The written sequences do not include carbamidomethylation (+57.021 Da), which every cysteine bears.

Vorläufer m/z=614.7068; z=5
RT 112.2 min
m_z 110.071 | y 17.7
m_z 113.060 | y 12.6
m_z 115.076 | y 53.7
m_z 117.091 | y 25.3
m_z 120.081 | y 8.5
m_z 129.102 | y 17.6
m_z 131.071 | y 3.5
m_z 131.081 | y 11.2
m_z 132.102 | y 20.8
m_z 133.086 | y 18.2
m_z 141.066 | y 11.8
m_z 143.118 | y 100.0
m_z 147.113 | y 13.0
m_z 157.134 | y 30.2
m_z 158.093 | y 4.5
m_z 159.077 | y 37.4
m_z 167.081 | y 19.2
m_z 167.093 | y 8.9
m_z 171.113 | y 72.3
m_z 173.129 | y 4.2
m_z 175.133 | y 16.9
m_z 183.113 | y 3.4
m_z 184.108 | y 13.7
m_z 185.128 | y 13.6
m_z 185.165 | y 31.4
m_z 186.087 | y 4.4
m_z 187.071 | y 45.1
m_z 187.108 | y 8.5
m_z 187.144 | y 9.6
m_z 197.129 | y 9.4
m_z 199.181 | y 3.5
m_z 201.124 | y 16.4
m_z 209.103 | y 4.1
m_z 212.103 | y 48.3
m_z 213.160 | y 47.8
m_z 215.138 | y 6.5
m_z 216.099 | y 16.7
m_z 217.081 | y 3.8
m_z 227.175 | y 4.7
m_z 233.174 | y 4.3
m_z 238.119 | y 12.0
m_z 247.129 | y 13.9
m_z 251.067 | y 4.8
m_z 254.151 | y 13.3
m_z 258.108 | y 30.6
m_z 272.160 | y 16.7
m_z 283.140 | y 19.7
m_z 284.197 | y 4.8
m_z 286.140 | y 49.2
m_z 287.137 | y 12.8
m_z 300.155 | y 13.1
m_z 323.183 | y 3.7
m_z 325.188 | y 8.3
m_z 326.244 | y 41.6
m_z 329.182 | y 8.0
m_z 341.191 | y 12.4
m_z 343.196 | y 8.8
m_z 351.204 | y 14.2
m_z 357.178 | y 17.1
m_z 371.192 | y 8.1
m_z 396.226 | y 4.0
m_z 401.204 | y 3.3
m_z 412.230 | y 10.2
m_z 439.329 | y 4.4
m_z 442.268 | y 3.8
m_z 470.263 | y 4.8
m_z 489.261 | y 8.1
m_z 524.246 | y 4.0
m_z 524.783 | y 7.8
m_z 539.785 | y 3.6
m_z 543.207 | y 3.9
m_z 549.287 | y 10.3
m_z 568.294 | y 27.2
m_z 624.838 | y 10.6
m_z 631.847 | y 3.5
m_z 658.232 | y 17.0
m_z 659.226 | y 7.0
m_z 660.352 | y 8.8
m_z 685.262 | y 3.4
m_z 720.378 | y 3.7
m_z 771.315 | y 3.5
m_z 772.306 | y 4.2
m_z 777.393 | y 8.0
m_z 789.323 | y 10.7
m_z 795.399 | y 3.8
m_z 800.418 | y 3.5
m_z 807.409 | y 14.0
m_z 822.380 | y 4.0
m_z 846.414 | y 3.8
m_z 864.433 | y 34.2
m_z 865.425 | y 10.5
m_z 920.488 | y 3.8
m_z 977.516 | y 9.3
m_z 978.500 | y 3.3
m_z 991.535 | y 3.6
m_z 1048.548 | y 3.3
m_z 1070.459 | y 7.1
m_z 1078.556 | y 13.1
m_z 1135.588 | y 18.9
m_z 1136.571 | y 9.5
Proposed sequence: no peptide assigned
Measured neutral mass: 3068.498 Da

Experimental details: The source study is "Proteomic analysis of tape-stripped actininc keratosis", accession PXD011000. Sampled organism(s): Homo sapiens. Conditions of this sample: material: skin stratum corneum (tape strip); clinical group: actinic keratosis lesion. Protease for the digest: trypsin. Fragmentation: HCD; instrument: Q Exactive.